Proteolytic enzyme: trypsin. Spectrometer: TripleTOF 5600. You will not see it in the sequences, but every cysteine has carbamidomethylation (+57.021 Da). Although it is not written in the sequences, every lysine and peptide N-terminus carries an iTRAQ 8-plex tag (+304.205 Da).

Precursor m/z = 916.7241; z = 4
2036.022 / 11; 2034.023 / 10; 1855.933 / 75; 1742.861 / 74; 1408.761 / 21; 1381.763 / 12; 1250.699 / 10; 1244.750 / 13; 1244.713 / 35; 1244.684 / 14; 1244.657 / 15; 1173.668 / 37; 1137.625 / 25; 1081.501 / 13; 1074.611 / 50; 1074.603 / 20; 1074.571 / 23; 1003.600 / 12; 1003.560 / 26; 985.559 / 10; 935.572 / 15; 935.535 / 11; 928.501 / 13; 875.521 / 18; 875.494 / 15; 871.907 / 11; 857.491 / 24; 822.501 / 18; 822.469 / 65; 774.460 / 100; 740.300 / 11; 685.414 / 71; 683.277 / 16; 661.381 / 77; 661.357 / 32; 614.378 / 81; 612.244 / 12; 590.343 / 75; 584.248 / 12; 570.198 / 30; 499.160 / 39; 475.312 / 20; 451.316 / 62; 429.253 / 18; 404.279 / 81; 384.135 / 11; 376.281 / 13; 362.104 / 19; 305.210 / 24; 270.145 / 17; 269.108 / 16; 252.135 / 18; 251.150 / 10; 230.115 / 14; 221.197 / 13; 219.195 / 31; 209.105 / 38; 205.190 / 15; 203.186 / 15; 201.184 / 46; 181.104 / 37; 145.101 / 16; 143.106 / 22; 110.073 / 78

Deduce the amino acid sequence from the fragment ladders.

With m/z 916.7241 and charge 4+, the precursor has a neutral mass of 3662.867 Da.

The y ladder begins at 19.018 (water plus a proton) and is read from the C-terminus:
y1 451.316: +432.298 = K(+304.21)
y2 614.378: +163.062 = Y
y3 685.414: +71.036 = A
y4 822.469: +137.055 = H
y5 935.572: +113.103 = L/I
y7 1137.625: +202.053 = maybe D + S; order not shown
y8 1250.699: +113.074 = L/I
y10 1408.761: +158.062 = maybe A + S, or G + T; order not shown
Difference between MH+ and the last y ion: 2255.11 = a gap (residues unknown)

The b ladder begins at 1.007 (a proton) and is read from the N-terminus:
b1 404.279: +403.272 = V with the terminal +304.21
b2 475.312: +71.033 = A
b3 590.343: +115.031 = D
b4 661.381: +71.038 = A
b5 774.460: +113.079 = L/I
b6 875.521: +101.061 = T
b7 1003.560: +128.039 = Q
b8 1074.611: +71.051 = A
b9 1173.668: +99.057 = V
b10 1244.713: +71.045 = A
b11 1381.763: +137.050 = H
b ion 1742.861: +361.098 = a gap (residues unknown)
b ion 1855.933: +113.072 = L/I

Given the precursor mass, the b ion at 1855.933 and the y ion at 1408.761 break bonds that are 400.19 apart: a gap (residues unknown)

What the steps support is VADALTQAVAH(361.098 Da)L(400.19 Da)(158.062 Da)L(202.053 Da)LHAYK; they leave the rest open. Read L as L or I.

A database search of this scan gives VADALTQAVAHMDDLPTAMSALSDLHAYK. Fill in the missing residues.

- MDD: calculated 361.094, observed 361.098
- PTAM: calculated 400.178, observed 400.19
- SA: calculated 158.069, observed 158.062
- SD: calculated 202.059, observed 202.053
Calculated mass 3662.890 Da; observed 3662.867 Da.

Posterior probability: 0.99
What each peak is:
| m/z | ion |
|---|---|
| 110.07 | imm H |
| 251.15 | internal-LH |
| 252.14 | internal-PTA-H2O |
| 270.15 | internal-PTA |
| 305.21 | tag ion |
| 376.28 | a1 |
| 384.14 | internal-HMD |
| 404.28 | b1 |
| 451.32 | y1 |
| 475.31 | b2 |
| 499.16 | internal-HMDD |
| 590.34 | b3 |
| 614.38 | y2 |
| 661.38 | b4 |
| 685.41 | y3 |
| 774.46 | b5 |
| 822.47 | y4 |
| 857.49 | b6-H2O |
| 875.52 | b6 |
| 935.57 | y5 |
| 985.56 | b7-H2O |
| 1003.56 | b7 |
| 1074.61 | b8 |
| 1137.63 | y7 |
| 1173.67 | b9 |
| 1244.71 | b10 |
| 1250.70 | y8 |
| 1381.76 | b11 |
| 1408.76 | y10 |
| 1742.86 | b14 |
| 1855.93 | b15 |
| 2036.02 | b17-H2O |